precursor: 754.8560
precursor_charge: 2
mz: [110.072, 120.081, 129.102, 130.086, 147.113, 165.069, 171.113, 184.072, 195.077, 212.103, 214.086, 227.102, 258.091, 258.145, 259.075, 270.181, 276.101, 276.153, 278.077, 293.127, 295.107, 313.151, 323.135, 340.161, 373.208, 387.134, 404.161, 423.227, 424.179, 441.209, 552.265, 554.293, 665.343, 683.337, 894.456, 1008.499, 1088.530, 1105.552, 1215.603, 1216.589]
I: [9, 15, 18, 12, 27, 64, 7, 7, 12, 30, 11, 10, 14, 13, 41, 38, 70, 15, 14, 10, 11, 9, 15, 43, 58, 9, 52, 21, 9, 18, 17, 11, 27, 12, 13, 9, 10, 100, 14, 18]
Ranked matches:
#1 M(ox)QQPNTQLEFEK | 99%
PTMs: oxidation on M1 | Chemical formula: C64H101N17O23S | Precursor mass error: -0.2 ppm | Intensity explained: 70% | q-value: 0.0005 | Neutral mass: 1507.697 Da
Assigned peaks:
  120.08 F immonium
  129.10 y1-H2O
  130.09 y1-NH3
  147.11 y1
  212.10 b2-CH4SO
  258.09 b2-H2O
  258.15 y2-H2O
  259.08 b2-NH3
  276.10 b2
  276.15 y2
  313.15 int. PNT
  340.16 b3-CH4SO
  387.13 b3-NH3
  404.16 b3
  423.23 y3
  441.21 int. QPNT
  552.27 y4
  554.29 int. PNTQL
  665.34 y5
  683.34 int. PNTQLE
  894.46 y7
  1008.50 y8
  1088.53 y9-NH3
  1105.55 y9
  1215.60 y10-H2O
  1216.59 y10-NH3

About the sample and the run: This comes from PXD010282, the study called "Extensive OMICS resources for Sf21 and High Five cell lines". Species in the dataset: Spodoptera frugiperda and Trichoplusia ni. Experimental condition: strain: Sf21; material: cells; extract: tryptic peptides, high pH reversed-phase prefractionated; method: MaxQuant Andromeda peak list, HCD FTMS. Digest: trypsin. Fragment peaks have been charge-reduced to 1+ wherever their charge could be determined.